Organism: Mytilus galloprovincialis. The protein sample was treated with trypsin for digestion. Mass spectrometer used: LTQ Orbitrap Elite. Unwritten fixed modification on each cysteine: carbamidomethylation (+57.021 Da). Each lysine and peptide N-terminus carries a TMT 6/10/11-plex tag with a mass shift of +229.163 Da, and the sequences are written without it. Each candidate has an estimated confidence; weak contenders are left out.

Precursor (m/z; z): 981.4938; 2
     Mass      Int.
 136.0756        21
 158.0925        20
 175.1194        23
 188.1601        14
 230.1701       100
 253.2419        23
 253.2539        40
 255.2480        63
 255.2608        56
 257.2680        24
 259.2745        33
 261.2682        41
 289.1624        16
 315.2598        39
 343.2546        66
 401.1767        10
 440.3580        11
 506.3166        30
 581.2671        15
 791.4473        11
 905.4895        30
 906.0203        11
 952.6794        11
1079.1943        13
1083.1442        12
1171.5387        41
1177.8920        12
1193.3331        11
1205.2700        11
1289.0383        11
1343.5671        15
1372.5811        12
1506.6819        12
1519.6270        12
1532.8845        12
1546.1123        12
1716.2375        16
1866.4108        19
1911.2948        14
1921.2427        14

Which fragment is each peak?
y(1) = 175.1194; y(3) = 289.1624; y(5) = 581.2671; y(10) = 1171.5387; y(12) = 1343.5671; b(1) = 343.2546; b(2) = 506.3166; b(5) = 791.4473; b(6) = 905.4895; y(1)-NH3 = 158.0925; y(4)-NH3 = 401.1767; a(1) = 315.2598; immonium Y = 136.0756; tag ion = 230.1701

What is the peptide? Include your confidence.
LYIGN(deam)NFLSEYEGGR 99%

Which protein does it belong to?
Protein disulfide isomerase family A, member 5 (MGAL_10B034982, A0A8B6H751), residues 388 to 402.

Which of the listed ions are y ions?
y1, y3, y5, y10 and y12.